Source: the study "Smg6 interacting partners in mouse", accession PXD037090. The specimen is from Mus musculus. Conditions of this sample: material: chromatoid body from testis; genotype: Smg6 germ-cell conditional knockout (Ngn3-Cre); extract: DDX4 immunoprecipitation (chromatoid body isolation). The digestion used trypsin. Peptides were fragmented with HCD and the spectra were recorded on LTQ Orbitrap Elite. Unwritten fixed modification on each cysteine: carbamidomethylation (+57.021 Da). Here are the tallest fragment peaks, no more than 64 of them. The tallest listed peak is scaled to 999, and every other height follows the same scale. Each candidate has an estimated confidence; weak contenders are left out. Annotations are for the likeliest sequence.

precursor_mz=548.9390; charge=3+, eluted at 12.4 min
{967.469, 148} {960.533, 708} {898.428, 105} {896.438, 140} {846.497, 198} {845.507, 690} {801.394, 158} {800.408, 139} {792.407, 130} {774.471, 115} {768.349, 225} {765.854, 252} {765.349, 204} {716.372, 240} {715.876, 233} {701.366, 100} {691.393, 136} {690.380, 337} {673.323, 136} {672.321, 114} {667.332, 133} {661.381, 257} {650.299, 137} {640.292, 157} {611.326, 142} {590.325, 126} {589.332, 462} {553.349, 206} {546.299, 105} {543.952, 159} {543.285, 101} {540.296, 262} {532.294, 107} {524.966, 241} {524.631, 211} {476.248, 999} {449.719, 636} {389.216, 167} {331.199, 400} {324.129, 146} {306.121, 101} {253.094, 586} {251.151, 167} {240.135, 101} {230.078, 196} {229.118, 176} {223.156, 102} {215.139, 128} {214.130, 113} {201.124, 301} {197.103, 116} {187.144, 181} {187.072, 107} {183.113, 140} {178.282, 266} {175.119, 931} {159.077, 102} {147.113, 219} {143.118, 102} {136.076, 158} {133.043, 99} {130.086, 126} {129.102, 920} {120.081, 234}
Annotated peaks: 175.119 = y1 +R, 389.216 = y3 +VD, 476.248 = y4 +S, 589.332 = y5 +I, 690.380 = y6 +T, 229.118 = b2 +VE, 240.135 = b4^2 +LH, 201.124 = a2, 133.043 = imm(C(cam))
Assignment: VELHSTCQTISVDR [confident, 99%]
Chemical formula: C67H113N21O25S
Monoisotopic mass: 1643.7937 Da
Precursor mass error: +0.9 ppm
Intensity explained: 23%
Bonds covered: 7 of 13
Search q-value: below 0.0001
Neutral mass: 1643.795 Da
Order not fixed by the main ion series: V1-E2, L3-H4, S5-Q8, V12-D13